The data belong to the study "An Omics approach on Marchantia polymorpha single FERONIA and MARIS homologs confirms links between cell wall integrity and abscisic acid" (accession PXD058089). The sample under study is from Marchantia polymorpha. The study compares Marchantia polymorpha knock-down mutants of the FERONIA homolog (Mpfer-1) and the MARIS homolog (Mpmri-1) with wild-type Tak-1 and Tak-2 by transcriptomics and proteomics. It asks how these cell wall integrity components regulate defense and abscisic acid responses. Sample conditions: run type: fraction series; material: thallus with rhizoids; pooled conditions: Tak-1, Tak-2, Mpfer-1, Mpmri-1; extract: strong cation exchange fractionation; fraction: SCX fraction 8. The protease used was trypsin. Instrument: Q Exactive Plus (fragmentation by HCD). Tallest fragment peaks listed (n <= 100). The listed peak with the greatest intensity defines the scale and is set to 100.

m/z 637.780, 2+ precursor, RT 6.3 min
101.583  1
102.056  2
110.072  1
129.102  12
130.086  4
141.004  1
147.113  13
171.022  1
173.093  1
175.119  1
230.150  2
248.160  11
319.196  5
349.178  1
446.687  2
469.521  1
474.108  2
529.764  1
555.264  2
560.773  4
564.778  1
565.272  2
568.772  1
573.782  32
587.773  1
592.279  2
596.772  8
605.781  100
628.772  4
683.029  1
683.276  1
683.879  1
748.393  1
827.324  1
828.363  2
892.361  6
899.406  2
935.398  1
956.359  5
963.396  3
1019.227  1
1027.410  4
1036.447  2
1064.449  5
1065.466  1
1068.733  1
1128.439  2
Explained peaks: 147.113 y1, 248.160 y2, 319.196 y3, 683.276 b5, 827.324 b7, 956.359 b8, 1027.410 b9, 1128.439 b10, 129.102 y1-H2O, 130.086 y1-NH3, 230.150 y2-H2O, 892.361 b8-CH4SO, 963.396 b9-CH4SO, 1064.449 b10-CH4SO, 605.781 precursor-CH4SO^2, 628.772 precursor-H2O^2, 102.056 imm E
Top hit: RMM(ox)M(ox)TSGEATK, possible, 40%; RM(ox)MM(ox)TSGEATK, unlikely, 35%; RM(ox)M(ox)MTSGEATK, unlikely, 25%
These differ only in where the modification sits.
Observed mass: 1273.545 Da